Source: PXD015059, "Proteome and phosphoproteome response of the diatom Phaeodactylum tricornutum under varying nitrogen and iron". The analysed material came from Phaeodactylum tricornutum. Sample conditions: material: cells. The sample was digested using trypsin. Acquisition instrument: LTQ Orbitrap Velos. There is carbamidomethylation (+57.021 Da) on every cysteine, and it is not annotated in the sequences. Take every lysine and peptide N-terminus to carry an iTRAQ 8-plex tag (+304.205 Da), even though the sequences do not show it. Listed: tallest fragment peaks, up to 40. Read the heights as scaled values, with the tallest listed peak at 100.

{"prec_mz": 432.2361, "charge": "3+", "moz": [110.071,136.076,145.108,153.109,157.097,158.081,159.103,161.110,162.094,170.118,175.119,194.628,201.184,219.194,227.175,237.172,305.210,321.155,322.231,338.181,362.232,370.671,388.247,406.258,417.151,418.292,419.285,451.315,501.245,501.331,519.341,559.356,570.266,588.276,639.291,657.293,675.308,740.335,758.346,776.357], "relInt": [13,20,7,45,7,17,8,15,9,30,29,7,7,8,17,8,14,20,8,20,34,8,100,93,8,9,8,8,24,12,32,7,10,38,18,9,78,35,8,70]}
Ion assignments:
imm Y	136.08
y1	175.12
whole tag	305.21
y2-NH3	321.16
y2	338.18
b1	406.26
y3	501.25
b2-H2O	501.33
b2	519.34
y4-H2O	570.27
y4	588.28
y5-H2O	657.29
y5	675.31
y6-H2O	758.35
y6	776.36
Rank 1: TITSSYYR [75%]; else TLTSSYYR [20%]
Observed mass: 1293.686 Da